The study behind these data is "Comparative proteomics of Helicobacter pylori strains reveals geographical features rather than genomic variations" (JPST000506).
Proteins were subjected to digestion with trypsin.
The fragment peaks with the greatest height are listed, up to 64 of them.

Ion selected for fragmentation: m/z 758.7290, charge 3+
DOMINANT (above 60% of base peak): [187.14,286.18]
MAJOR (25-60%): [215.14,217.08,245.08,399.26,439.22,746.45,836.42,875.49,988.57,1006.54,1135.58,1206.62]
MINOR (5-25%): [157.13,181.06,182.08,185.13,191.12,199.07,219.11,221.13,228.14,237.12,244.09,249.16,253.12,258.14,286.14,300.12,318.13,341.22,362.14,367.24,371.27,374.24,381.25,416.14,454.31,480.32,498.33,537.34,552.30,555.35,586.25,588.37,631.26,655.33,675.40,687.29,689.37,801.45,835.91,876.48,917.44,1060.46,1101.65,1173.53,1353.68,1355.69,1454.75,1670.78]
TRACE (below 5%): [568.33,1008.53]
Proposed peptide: DELSDAIDSNLILEASTINIK - high, 99%
Molecular formula: C97H164N24O38 | Calculated monoisotopic mass: 2273.1638 Da | Intensity explained: 31% | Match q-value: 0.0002 | Protein: DUF342 domain-containing protein (B0X56_09130, A0ABD6QUJ8) | Residues the ladder does not order: D1-E2, L3-A6, I7-L11, T17-I18, N19-K21
Ions assigned:
ion	m/z
y3 +NIK	374.24
y5 +TI	588.37
y6 +S	675.40
y7 +A	746.45
y8 +E	875.49
y9 +L	988.57
y10 +I	1101.65
b2 +DE	245.08
b6	631.26
b11	1173.53
y5-NH3++	286.18
a2	217.08
int. NLI	341.22
int. NLIL	454.31